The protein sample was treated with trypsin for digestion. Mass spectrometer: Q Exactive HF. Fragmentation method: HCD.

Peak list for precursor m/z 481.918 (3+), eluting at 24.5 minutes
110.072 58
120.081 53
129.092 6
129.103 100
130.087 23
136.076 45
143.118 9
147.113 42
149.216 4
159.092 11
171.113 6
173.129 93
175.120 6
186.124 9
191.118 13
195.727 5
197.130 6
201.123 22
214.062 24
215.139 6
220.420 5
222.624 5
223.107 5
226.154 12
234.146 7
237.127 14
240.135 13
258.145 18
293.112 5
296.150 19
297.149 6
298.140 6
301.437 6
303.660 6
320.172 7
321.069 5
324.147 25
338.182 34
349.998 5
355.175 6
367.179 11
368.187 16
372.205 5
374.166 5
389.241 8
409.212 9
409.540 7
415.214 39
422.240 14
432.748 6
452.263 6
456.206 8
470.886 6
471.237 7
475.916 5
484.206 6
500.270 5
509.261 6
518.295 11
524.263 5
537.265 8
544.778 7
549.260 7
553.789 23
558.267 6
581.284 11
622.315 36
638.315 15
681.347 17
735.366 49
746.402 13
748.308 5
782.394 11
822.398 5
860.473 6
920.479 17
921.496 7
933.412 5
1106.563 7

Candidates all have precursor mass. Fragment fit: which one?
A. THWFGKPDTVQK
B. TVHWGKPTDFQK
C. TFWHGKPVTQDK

B

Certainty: 99%
Peak assignments:
y1-H2O	129.103
a2	173.129
imm H	110.072
imm F	120.081
y6	735.366
y1	147.113
y10 3+	415.214
y10 2+	622.315
b3	338.182
internal HW	324.147
y1-NH3	130.087
y9 2+	553.789
b2	201.123
internal HW-CO	296.150
y2-NH3	258.145
y8	920.479
y6 2+	368.187
y5	638.315
y3	422.240
internal KP	226.154
imm W	159.092
b5	581.284
internal GK	186.124
y4	537.265
y9	1106.563
y9-H2O 2+	544.778
b3-H2O	320.172
internal HWGK	509.261
parent-H2O 3+	475.916
internal WGK	372.205
b4	524.263